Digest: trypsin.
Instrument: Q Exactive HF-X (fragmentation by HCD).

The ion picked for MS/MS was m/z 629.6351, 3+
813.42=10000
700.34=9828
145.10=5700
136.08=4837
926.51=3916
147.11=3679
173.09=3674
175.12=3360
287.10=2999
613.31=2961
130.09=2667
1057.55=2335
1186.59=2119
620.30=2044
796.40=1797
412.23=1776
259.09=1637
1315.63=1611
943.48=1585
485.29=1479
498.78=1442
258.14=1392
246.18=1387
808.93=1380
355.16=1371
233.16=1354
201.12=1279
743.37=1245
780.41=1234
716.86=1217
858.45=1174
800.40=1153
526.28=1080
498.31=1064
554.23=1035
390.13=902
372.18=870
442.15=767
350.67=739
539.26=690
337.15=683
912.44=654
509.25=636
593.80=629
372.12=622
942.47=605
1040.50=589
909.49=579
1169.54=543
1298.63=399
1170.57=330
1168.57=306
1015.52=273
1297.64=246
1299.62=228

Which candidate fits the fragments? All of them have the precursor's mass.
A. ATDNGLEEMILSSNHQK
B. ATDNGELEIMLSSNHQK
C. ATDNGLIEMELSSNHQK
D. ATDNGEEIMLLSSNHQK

ATDNGLEEMILSSNHQK, labeled A.

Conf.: high, 99%
What each peak is: 813.42 [y7], 700.34 [y6], 145.10 [a2], 926.51 [y8], 147.11 [y1], 173.09 [b2], 287.10 [internal DNG], 613.31 [y5], 130.09 [y1-NH3], 1057.55 [y9], 1186.59 [y10], 796.40 [y7-NH3], 412.23 [y3], 259.09 [internal EE], 1315.63 [y11], 258.14 [y2-NH3], 201.12 [internal LS], 743.37 [y13++], 800.40 [y14++], 526.28 [y4], 390.13 [internal EEM], 442.15 [b5-NH3], 350.67 [y6++], 509.25 [y4-NH3], 593.80 [y10++], 372.12 [internal EEM-H2O], 909.49 [y8-NH3], 1169.54 [b11-H2O], 1168.57 [y10-H2O], 1297.64 [y11-H2O]